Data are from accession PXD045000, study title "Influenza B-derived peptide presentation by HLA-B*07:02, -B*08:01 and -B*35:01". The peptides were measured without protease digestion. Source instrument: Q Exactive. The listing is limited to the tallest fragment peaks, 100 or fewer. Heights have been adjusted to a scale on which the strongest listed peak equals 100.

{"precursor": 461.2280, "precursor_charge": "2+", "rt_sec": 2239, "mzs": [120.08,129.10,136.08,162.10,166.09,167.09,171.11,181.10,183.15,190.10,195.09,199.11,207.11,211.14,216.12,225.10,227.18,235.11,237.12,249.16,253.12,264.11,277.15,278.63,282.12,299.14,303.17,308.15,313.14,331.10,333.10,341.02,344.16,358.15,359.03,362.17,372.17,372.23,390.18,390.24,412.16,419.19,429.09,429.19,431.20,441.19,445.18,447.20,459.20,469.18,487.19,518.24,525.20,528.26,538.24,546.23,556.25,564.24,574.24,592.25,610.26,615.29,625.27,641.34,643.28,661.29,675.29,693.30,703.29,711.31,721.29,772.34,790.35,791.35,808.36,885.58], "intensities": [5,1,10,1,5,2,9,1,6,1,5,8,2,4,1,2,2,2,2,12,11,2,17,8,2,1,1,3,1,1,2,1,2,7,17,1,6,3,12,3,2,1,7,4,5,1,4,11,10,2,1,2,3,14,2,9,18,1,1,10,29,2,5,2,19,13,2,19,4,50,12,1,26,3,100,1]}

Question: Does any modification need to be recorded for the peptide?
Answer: No.

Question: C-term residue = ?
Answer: Phenylalanine, symbol F.

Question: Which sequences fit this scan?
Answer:
- IPTYGHSF [99%]

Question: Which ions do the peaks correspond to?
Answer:
Y immonium 136.08
y1 166.09
int. GH-CO 167.09
int. PT-CO 171.11
int. PT-H2O 181.10
a2 183.15
int. GH 195.09
int. PT 199.11
b2 211.14
int. HS 225.10
y2-H2O 235.11
y2 253.12
int. GHS-H2O 264.11
int. GHS 282.12
int. PTY-H2O 344.16
int. YGH 358.15
int. PTY 362.17
y3-H2O 372.17
y3 390.18
int. PTYG 419.19
y4-H2O 429.19
int. YGHS 445.18
y4 447.20
int. TYGH 459.20
int. PTYGH 556.25
y5-H2O 592.25
y5 610.26
int. PTYGHS 643.28
y6-H2O 693.30
y6 711.31
y7-H2O 790.35
y7 808.36

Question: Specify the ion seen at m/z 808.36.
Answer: Ion y7 is the peak at m/z 808.36: the last 7 residues (PTYGHSF), charge 1+.

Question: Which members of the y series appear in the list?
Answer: y1, y2, y3, y4, y5, y6 and y7.

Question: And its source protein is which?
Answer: Chitinase-3-like protein 2 (CHI3L2, Q15782), residues 266 to 273.